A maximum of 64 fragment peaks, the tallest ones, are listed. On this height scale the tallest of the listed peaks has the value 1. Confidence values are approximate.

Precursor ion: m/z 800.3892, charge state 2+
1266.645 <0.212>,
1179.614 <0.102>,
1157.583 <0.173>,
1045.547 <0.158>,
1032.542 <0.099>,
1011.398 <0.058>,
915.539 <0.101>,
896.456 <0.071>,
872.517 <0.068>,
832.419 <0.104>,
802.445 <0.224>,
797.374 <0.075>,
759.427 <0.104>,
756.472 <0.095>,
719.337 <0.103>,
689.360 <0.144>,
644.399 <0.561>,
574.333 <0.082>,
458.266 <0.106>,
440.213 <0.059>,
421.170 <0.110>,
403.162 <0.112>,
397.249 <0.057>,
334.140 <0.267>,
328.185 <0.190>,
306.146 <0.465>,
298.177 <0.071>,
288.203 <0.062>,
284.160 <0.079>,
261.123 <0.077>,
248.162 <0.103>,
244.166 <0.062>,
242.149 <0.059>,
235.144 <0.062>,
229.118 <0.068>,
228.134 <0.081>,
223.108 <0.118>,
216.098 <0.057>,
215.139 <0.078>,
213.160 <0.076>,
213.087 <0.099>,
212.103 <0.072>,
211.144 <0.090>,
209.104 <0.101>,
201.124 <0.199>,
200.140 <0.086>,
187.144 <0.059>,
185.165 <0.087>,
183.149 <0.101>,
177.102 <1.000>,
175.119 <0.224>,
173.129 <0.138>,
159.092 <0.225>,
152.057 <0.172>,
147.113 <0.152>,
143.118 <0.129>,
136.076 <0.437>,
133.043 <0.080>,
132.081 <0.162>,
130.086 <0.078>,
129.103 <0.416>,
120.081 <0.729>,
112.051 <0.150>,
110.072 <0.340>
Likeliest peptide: [+57.0215]-FESFC[+57.0215]LDPSLVTK [low, 60%] / FE[+57.0215]SFC[+57.0215]LDPSLVTK [very low, 10%]
Peak annotations, assuming the first: [(120.081, "Imm-F"), (129.103, "y1-H2O+"), (130.086, "y1-NH3+"), (133.043, "Imm-C(cam)"), (147.113, "y1+"), (173.129, "internal SL-CO"), (177.102, "a1+"), (185.165, "internal LV-CO"), (201.124, "internal SL"), (213.087, "internal DP"), (213.160, "internal LV"), (229.118, "internal LD"), (248.162, "y2+"), (298.177, "internal PSL"), (306.146, "a2+"), (334.140, "b2+"), (403.162, "b3-H2O+"), (421.170, "b3+"), (644.399, "y6+"), (759.427, "y7+"), (872.517, "y8+"), (1032.542, "y9+"), (1179.614, "y10+"), (1266.645, "y11+")]

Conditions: The biological material was derived from Mus musculus. Sample details: strain: NOD; material: pancreatic islets. The protease here was trypsin. Instrument for these spectra: timsTOF. These are deconvoluted peaks, so an ion of higher charge, the precursor included, can appear at its 1+ m/z.